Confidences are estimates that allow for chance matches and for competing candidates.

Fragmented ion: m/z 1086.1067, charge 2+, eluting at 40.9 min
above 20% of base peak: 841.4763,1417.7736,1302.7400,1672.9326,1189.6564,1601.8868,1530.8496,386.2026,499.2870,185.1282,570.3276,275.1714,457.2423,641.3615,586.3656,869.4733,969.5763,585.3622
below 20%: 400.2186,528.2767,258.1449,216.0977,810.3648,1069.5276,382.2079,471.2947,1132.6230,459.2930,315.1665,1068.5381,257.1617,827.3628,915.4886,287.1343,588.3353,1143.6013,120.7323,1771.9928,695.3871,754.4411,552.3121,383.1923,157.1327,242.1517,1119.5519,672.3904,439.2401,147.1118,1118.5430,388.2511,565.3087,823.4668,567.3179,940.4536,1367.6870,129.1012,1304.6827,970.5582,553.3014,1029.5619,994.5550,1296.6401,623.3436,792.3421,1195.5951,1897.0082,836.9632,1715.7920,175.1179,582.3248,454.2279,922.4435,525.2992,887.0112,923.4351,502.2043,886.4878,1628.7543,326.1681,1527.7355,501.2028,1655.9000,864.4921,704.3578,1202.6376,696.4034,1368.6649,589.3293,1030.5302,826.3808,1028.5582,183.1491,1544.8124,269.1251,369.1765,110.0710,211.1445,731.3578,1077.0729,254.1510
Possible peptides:
  IASQVAALDLGYKPGVEAIQK, near certain
Mass error: -0.4 ppm
Protein match: NADH-ubiquinone oxidoreductase 75 kDa subunit, mitochondrial (NDUFS1, P15690)
Species: Bos taurus
Precursor neutral mass: 2170.199 Da
Stretches of unproven order: S3-Q4, P14-V16
Matched peaks: 841.4763 y8, 1417.7736 y13, 1302.7400 y12, 1672.9326 y16, 1189.6564 y11, 1601.8868 y15, 1530.8496 y14, 386.2026 internal ASQV, 499.2870 b5, 185.1282 b2, 570.3276 b6, 275.1714 y2, 641.3615 b7, 869.4733 b9, 969.5763 y9, 400.2186 b4, 258.1449 y2-NH3, 216.0977 internal SQ, 382.2079 b4-H2O, 471.2947 a5, 1132.6230 y10, 459.2930 y4, 315.1665 internal SQV, 257.1617 y2-H2O, 287.1343 internal ASQ, 588.3353 y5, 1771.9928 y17, 754.4411 b8, 552.3121 b6-H2O, 383.1923 b4-NH3, 157.1327 a2, 242.1517 internal IQ, 147.1118 y1, 388.2511 y3, 823.4668 y8-H2O, 129.1012 y1-H2O, 553.3014 b6-NH3, 1029.5619 y20++, 623.3436 b7-H2O, 836.9632 y16++, 454.2279 internal PGVEA, 1655.9000 y16-NH3, 1202.6376 b12, 269.1251 internal ASQ-H2O, 254.1510 b3-H2O

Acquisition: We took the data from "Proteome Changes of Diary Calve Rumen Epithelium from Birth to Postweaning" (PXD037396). Taxonomy: Bos taurus. Sample conditions: strain: Holstein; material: rumen epithelium. Protein cleavage by trypsin. Mass spectrometer: Q Exactive HF. Fragmentation method: HCD.